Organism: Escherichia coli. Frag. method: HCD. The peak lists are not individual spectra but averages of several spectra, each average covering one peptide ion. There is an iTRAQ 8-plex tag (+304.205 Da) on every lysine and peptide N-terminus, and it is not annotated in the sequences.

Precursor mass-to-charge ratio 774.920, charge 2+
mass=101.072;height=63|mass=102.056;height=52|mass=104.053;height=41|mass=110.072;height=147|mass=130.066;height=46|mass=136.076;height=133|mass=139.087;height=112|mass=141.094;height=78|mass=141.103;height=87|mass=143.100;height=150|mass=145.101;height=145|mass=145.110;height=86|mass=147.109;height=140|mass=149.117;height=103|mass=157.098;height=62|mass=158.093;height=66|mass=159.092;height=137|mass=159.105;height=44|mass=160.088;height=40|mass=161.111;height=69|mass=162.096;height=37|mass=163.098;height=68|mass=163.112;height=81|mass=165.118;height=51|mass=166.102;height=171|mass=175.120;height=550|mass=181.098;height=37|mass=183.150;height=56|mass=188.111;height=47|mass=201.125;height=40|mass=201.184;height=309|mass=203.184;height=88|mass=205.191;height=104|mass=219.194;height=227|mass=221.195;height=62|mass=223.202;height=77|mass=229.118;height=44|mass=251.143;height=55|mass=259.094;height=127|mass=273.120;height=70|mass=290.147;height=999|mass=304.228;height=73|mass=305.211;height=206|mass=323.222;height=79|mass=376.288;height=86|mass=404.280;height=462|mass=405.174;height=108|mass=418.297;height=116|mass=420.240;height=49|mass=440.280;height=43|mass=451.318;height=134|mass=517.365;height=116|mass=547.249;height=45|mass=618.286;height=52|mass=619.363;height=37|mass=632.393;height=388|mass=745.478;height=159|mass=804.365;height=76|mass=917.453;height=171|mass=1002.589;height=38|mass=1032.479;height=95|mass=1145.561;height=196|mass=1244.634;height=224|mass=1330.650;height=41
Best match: VIDIWAAAN(deam)DR (almost certain)
Formula: C62[13C]7H109N18[15N]O21; Calculated monoisotopic mass: 1547.8251 Da; Share of listed intensity explained: 51%
Interpreted peaks: 158.093 -> y1-NH3, 159.092 -> immonium W, 175.120 -> y1, 201.125 -> int ID-CO, 229.118 -> int ID, 273.120 -> y2-NH3, 290.147 -> y2, 305.211 -> intact tag, 376.288 -> a1, 404.280 -> b1, 405.174 -> y3, 517.365 -> b2, 547.249 -> y5, 618.286 -> y6, 632.393 -> b3, 745.478 -> b4, 804.365 -> y7, 917.453 -> y8, 1002.589 -> b6, 1032.479 -> y9, 1145.561 -> y10